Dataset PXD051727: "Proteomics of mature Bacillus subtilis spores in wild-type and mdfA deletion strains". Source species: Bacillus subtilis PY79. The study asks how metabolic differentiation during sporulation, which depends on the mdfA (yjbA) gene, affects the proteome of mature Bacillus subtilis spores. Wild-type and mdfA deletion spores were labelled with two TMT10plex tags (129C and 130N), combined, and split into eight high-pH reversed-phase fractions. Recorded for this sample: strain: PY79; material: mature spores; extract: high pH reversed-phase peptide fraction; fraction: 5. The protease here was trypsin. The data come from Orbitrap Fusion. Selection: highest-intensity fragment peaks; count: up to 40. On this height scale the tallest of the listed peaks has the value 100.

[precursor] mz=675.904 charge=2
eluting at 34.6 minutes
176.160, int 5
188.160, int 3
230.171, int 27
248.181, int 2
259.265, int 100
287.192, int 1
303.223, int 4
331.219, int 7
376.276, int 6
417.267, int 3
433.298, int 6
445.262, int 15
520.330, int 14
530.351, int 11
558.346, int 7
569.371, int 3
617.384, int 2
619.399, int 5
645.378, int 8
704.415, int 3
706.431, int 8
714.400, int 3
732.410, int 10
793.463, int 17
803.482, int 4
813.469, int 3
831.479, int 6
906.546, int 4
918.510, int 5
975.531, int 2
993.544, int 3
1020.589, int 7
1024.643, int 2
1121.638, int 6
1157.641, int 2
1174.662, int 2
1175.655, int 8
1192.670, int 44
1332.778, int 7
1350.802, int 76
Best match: [TMT6plex]-TNISSVSGK[TMT6plex]
Posterior probability: 0.99
Chemical formula: C52[13C]8H105N13[15N]2O19; Calculated mass: 1349.7920 Da; Share of listed intensity explained: 58%; Backbone bonds with an ion: 8 of 8; Protein's organism: Bacillus subtilis; Measured neutral mass: 1349.793 Da
Labelled peaks:
176.160, int 5 [?]
188.160, int 3 [?]
230.171, int 27 [intact tag]
248.181, int 2 [?]
259.265, int 100 [?]
287.192, int 1 [?]
303.223, int 4 [a1]
331.219, int 7 [b1]
376.276, int 6 [y1]
417.267, int 3 [a2]
433.298, int 6 [y2]
445.262, int 15 [b2]
520.330, int 14 [y3]
530.351, int 11 [a3]
558.346, int 7 [b3]
569.371, int 3 [?]
617.384, int 2 [a4]
619.399, int 5 [y4]
645.378, int 8 [b4]
704.415, int 3 [a5]
706.431, int 8 [y5]
714.400, int 3 [b5-H2O]
732.410, int 10 [b5]
793.463, int 17 [y6]
803.482, int 4 [a6]
813.469, int 3 [b6-H2O]
831.479, int 6 [b6]
906.546, int 4 [y7]
918.510, int 5 [b7]
975.531, int 2 [b8]
993.544, int 3 [?]
1020.589, int 7 [y8]
1024.643, int 2 [?]
1121.638, int 6 [?]
1157.641, int 2 [?]
1174.662, int 2 [?]
1175.655, int 8 [?]
1192.670, int 44 [?]
1332.778, int 7 [?]
1350.802, int 76 [precursor]